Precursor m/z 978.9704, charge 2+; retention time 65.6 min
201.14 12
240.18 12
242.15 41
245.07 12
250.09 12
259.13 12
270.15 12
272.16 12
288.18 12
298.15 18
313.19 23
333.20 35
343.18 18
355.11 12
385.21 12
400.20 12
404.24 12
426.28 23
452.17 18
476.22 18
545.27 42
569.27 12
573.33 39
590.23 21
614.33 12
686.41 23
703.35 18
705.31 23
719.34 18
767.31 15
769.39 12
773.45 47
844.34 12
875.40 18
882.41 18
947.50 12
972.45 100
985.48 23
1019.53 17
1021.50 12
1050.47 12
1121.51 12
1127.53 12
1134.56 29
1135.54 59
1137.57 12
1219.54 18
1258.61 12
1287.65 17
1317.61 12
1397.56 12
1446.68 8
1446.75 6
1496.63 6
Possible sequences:
* ALGALVDNC(cam)APGLC(cam)PDWK, 0.90
Mods: carbamidomethylation on C9 and carbamidomethylation on C14
Chemical formula: C85H133N23O26S2
Calculated monoisotopic mass: 1955.9234 Da
Error: +1.5 ppm
Share of listed intensity explained: 26%
Neutral mass: 1955.926 Da
What each peak is:
201.14 12 none
240.18 12 none
242.15 41 b3
245.07 12 none
250.09 12 none
259.13 12 none
270.15 12 none
272.16 12 none
288.18 12 none
298.15 18 none
313.19 23 none
333.20 35 none
343.18 18 none
355.11 12 none
385.21 12 none
400.20 12 none
404.24 12 none
426.28 23 b5
452.17 18 none
476.22 18 none
545.27 42 y4
569.27 12 none
573.33 39 none
590.23 21 none
614.33 12 none
686.41 23 none
703.35 18 none
705.31 23 y5
719.34 18 none
767.31 15 none
769.39 12 none
773.45 47 none
844.34 12 none
875.40 18 y7
882.41 18 none
947.50 12 none
972.45 100 y8
985.48 23 b10
1019.53 17 none
1021.50 12 none
1050.47 12 none
1121.51 12 none
1127.53 12 none
1134.56 29 none
1135.54 59 none
1137.57 12 none
1219.54 18 none
1258.61 12 none
1287.65 17 none
1317.61 12 none
1397.56 12 none
1446.68 8 none
1446.75 6 none
1496.63 6 none

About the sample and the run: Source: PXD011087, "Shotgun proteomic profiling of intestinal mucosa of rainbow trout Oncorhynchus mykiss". Taxon: Oncorhynchus mykiss. Sample details: material: posterior intestinal mucosa; treatment: mock exposure (sterile tryptic soya broth); time: 3 days post exposure; extract: FASP tryptic digest. The digesting enzyme was trypsin. Spectrometer: TripleTOF 5600.